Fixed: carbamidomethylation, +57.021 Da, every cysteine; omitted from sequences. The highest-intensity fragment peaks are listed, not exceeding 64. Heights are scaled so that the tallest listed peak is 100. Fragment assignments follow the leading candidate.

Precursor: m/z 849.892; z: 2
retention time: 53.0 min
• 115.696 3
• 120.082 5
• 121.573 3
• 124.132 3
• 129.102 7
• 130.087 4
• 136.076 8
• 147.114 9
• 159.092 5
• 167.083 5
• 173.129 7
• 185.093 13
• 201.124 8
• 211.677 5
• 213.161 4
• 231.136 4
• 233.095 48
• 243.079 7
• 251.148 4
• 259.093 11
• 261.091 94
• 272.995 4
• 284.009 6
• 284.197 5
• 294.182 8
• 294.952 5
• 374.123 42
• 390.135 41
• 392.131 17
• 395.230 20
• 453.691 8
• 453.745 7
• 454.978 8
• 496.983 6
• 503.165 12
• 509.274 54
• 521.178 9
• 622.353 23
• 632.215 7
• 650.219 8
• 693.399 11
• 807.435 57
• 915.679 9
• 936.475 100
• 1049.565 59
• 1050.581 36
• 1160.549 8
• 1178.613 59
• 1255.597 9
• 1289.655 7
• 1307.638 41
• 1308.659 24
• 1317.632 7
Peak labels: 147.114 [y1]; 294.182 [y2]; 395.230 [y3]; 509.274 [y4]; 622.353 [y5]; 693.399 [y6]; 807.435 [y7]; 936.475 [y8]; 1049.565 [y9]; 1178.613 [y10]; 1307.638 [y11]; 261.091 [b2]; 392.131 [b3]; 521.178 [b4]; 650.219 [b5]; 129.102 [y1-H2O]; 130.087 [y1-NH3]; 1289.655 [y11-H2O]; 243.079 [b2-H2O]; 374.123 [b3-H2O]; 503.165 [b4-H2O]; 632.215 [b5-H2O]; 233.095 [a2]; 259.093 [internal EE]; 390.135 [internal MEE]; 120.082 [imm(F)]
Sequences that fit:
- EMMEEIENAINTFK (prob. 0.99)
PTMs: none
Matched intensity: 78%
Taxon: Homo sapiens
Observed mass: 1697.769 Da
Residues the ladder does not order: E1-M2

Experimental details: organism=Homo sapiens. Cleaved with trypsin. Method used for fragmentation: HCD.